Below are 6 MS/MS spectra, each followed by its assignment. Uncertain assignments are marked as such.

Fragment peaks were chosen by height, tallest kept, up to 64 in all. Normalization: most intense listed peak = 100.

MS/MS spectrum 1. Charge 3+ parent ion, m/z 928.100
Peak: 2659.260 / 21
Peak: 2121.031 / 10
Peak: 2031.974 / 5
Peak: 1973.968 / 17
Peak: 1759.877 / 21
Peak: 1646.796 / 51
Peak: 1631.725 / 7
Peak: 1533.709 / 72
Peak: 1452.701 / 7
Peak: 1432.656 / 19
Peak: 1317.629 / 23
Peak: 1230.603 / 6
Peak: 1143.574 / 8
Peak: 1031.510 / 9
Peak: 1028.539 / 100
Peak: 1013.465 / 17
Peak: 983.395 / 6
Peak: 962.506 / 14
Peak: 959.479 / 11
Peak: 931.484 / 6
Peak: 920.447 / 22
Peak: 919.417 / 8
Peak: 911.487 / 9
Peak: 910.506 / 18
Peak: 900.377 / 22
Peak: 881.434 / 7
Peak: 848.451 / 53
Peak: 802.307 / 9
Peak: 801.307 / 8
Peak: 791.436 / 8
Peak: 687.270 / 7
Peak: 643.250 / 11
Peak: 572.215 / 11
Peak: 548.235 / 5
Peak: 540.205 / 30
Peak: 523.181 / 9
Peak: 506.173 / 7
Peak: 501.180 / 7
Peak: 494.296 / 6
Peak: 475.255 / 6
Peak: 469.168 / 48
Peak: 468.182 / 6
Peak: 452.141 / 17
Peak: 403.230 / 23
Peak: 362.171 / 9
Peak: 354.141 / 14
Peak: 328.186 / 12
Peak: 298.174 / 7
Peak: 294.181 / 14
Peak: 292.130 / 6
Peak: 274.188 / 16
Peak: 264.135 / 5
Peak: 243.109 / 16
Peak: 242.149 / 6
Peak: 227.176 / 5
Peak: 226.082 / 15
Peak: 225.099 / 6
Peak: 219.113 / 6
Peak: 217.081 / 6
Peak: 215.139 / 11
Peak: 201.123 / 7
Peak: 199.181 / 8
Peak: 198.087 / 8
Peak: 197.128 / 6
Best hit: QNQDAFDVIITDSSDPM[Oxidation]GHAESLFK with an M+1 precursor
P(correct): 0.45
Lower-ranked matches: QNQDAFDVIITDSSDP[Oxidation]MGHAESLFK with an M+1 precursor 0.10; something unlisted 0.45
These differ only in where the modification sits.
Neutral mass: 2781.278 Da (M+1 peak)
Annotated peaks, assuming the first:
ion	m/z
b2-H2O	225.099
b2-NH3	226.082
b2	243.109
y2	294.181
internal-DVI	328.186
b3-NH3	354.141
internal-FDV	362.171
b4-H2O	468.182
b4-NH3	469.168
internal-FDVI	475.255
y4	494.296
b5-NH3	540.205
b6-NH3	687.270
b7-H2O	801.307
b7-NH3	802.307
b8-H2O	900.377
b9-H2O	1013.465
b15-H2O	1631.725

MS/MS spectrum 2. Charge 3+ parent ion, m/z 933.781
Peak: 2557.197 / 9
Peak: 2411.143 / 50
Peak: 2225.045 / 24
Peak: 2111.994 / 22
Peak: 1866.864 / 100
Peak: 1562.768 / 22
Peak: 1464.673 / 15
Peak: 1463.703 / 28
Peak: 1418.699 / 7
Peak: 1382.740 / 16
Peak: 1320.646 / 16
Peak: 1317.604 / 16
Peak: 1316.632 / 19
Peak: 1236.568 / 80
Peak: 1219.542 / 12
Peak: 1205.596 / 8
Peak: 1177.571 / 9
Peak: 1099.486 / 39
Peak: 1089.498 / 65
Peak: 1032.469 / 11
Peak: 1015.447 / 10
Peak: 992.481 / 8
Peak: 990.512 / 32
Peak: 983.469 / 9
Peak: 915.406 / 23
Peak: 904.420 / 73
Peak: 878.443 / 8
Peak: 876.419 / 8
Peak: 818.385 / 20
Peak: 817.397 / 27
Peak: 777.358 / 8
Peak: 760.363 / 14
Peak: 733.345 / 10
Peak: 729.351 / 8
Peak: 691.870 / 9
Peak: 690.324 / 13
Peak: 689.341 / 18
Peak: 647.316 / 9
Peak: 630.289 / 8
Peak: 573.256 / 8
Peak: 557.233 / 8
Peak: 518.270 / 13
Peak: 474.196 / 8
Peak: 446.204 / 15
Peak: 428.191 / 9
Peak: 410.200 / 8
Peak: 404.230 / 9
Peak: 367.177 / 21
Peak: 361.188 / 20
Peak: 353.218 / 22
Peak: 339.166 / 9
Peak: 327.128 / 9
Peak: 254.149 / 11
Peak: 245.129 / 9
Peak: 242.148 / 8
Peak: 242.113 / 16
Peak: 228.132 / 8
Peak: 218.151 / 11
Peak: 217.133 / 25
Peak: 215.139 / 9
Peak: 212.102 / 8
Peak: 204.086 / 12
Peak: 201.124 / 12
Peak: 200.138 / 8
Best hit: SGPFGQIFRPDNFVFGQSGAGNNWAK with an M+1 precursor
P(correct): 0.65
Lower-ranked matches: SGPFGQIFRPDN[Deamidated]FVFGQSGAGNNWAK 0.20; something unlisted 0.15
Neutral mass: 2798.321 Da (M+1 peak)
Annotated peaks, assuming the first:
ion	m/z
y2-H2O	200.138
y2-NH3	201.124
internal-PF-CO	217.133
y2	218.151
b3	242.113
internal-QI	242.148
internal-PF	245.129
internal-PDN	327.128
internal-NFV	361.188
y3	404.230
b5-H2O	428.191
b5	446.204
internal-PDNF	474.196
y4	518.270
b6-NH3	557.233
y6	689.341
y14-NH3++	733.345
y7	760.363
y8	817.397
y9	904.420
b9	990.512
y10-NH3	1015.447
y10	1032.469
y11	1089.498
y22++	1205.596
y12-NH3	1219.542
y12	1236.568
b12	1316.632
b25-H2O++	1317.604
b13	1463.703
y14-H2O	1464.673
b14	1562.768
y19	2111.994
y20	2225.045
y23	2557.197

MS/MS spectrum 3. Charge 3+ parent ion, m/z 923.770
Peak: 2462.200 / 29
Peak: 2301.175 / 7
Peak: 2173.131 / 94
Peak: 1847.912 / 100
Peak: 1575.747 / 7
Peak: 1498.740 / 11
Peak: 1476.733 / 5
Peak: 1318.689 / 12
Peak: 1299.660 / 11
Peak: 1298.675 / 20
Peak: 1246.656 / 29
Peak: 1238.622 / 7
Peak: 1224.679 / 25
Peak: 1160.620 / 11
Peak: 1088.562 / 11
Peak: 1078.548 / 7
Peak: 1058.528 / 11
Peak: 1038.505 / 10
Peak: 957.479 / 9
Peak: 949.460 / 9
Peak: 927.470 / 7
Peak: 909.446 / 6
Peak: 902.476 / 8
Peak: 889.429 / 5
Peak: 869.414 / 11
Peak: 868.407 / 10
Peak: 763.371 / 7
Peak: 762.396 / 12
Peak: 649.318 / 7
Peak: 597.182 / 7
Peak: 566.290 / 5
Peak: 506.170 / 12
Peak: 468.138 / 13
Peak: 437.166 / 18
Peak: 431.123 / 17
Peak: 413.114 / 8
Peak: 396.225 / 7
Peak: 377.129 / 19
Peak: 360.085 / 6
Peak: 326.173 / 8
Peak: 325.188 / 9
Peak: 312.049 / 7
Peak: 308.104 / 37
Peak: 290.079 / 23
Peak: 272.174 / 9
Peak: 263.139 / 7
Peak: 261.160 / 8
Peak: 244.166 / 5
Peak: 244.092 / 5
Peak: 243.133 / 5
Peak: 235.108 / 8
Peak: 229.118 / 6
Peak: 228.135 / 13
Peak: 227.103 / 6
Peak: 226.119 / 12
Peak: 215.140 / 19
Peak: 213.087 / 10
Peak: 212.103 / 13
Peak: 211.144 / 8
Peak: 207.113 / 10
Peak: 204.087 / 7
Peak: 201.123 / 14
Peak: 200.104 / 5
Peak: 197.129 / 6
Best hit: FC[Carbamidomethyl]C[Carbamidomethyl]EPAGGLTSLTEPPKGPGFGVQAGL plus a sodium ion in place of a proton (+21.982 Da), site not determined
P(correct): 0.40
Lower-ranked matches: something unlisted 0.60
Neutral mass: 2768.288 Da
Annotated peaks:
ion	m/z
internal-GPG	212.103
internal-PAG	226.119
internal-GGL	228.135
b2	308.104
internal-PAGGL	396.225
b3	468.138
b4	597.182
y10	902.476
y23-NH3++	1078.548
y13	1224.679
y15	1476.733
y23	2173.131
y25	2462.200

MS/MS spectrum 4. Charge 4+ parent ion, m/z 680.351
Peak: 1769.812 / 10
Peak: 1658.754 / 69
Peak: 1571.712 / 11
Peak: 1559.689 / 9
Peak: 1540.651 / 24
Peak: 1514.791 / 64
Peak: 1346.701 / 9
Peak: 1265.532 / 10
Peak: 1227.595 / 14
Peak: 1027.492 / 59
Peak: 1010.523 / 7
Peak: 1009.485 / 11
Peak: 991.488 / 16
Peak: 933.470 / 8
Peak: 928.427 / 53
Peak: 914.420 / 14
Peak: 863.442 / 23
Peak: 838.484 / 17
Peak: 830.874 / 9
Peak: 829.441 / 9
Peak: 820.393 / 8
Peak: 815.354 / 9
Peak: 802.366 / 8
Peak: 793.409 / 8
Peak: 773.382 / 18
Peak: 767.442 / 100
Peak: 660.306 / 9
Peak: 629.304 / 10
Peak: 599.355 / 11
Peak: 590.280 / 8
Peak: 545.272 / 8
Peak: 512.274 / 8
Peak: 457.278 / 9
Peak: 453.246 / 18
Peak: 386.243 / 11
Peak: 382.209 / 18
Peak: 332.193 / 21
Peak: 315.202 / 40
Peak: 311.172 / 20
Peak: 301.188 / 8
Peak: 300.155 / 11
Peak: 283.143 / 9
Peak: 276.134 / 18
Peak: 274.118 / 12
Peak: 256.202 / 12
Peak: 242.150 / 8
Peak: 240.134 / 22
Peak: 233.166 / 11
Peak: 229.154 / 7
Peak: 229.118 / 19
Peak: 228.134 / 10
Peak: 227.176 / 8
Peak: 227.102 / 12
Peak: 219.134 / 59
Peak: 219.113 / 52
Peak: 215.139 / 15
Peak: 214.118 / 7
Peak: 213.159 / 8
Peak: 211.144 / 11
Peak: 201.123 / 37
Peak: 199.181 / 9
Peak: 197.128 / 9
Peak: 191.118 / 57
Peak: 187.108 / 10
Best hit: no reliable match
Neutral mass: 2717.375 Da

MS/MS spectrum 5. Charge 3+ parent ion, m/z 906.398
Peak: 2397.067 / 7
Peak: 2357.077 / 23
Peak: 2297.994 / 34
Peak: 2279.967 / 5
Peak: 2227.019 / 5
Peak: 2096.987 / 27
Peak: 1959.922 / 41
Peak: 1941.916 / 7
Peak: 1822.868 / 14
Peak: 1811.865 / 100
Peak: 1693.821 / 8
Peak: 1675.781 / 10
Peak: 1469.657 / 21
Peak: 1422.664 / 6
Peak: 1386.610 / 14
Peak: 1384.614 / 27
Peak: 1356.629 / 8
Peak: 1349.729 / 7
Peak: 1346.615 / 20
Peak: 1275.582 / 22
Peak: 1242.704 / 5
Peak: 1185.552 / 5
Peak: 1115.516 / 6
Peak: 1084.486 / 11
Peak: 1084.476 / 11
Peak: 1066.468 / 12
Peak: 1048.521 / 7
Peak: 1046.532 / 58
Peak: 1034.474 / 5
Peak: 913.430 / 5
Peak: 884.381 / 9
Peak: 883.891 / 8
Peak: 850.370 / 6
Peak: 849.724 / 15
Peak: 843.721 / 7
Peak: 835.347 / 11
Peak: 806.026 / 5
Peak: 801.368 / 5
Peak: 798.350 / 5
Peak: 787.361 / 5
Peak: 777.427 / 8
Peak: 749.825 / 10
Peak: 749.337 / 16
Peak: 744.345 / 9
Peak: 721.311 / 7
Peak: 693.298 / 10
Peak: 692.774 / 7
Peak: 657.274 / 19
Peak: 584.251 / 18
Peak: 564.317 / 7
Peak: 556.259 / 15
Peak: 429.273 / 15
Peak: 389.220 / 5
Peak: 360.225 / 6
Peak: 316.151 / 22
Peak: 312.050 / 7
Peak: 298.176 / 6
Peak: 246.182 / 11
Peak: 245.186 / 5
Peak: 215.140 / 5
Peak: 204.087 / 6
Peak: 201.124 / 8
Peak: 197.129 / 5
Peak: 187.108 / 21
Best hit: Q[Deamidated]SSGASSSSFSSGRASNSRSGGGSHGSSR
P(correct): 0.40
Lower-ranked matches: QSSGASSSSFSSGRASN[Deamidated]SRSGGGSHGSSR 0.15; VTEQGGQQLSESSEESAEGYRC[Carbamidomethyl]ER with an M+1 precursor 0.10; something unlisted 0.35
Neutral mass: 2716.172 Da
Annotated peaks, assuming the first:
ion	m/z
b15++	693.298
y8	744.345
y9	801.368
y15-NH3	1386.610
y25	2357.077
y26-NH3	2397.067

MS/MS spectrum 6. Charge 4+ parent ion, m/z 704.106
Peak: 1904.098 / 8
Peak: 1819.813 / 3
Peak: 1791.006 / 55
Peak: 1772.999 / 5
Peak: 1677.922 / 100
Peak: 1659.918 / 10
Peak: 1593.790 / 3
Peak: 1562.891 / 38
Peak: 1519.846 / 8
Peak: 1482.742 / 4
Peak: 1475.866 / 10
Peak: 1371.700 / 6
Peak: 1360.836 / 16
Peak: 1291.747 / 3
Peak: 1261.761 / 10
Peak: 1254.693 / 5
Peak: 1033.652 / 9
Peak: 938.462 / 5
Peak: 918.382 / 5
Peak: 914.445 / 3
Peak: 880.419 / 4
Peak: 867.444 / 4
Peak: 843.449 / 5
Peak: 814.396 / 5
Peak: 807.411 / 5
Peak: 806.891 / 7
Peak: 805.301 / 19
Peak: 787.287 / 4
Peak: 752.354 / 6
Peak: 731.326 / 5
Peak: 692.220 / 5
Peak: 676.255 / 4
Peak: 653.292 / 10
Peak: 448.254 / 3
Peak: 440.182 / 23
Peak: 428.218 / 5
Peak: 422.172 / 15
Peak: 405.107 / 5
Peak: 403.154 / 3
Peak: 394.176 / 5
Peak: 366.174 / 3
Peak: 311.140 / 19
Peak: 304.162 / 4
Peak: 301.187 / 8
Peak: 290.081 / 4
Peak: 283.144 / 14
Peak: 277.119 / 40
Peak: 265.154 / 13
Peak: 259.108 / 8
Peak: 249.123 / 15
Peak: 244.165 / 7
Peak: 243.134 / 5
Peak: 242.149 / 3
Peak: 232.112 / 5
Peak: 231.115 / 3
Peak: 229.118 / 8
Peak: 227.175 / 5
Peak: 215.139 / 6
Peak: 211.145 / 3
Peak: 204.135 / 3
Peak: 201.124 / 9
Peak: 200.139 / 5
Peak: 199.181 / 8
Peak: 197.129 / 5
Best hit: unassigned
Neutral mass: 2812.395 Da

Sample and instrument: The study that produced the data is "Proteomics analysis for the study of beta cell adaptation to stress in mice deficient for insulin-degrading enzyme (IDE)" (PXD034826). The sample was prepared from Mus musculus. For digestion, trypsin was used. Run on timsTOF. Fragments with a clear isotope pattern were recalculated as singly charged ions.